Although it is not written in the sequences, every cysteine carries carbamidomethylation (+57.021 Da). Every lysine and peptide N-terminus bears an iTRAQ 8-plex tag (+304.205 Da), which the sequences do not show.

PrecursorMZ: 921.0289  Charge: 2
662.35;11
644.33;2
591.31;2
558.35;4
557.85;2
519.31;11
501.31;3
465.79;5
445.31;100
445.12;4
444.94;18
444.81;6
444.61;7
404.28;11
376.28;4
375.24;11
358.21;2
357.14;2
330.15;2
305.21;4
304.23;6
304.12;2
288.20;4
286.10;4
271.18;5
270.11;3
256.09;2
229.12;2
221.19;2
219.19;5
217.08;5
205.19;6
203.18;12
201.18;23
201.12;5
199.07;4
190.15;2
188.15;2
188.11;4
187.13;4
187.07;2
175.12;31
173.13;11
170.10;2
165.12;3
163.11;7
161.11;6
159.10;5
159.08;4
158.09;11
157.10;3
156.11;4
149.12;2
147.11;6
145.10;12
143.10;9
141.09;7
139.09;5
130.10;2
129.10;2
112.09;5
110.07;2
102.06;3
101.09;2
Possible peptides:
1. VDKLDASESLR, probability 99%
Mods: only the fixed ones | Molecular formula: C65[13C]14H137N21[15N]2O26 | Mass error: -4.5 ppm | Share of listed intensity explained: 26% | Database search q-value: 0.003 | Protein: Clathrin heavy chain 1 (Cltc, P11442)
Peak assignments:
175.12 y1 +R
288.20 y2 +L
375.24 y3 +S
591.31 y5 +SE
662.35 y6 +A
404.28 b1 +V
519.31 b2 +D
158.09 y1-17
271.18 y2-17
358.21 y3-17
286.10 SES-18 internal
304.12 SES internal
102.06 imm E
112.09 imm R-17
305.21 whole tag

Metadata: The sample is from Rattus rattus. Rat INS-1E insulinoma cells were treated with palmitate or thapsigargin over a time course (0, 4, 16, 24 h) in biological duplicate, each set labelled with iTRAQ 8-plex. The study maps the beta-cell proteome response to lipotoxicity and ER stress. The sample was digested using trypsin. The peptide ions were fragmented by HCD; the mass spectrometer was LTQ Orbitrap Velos.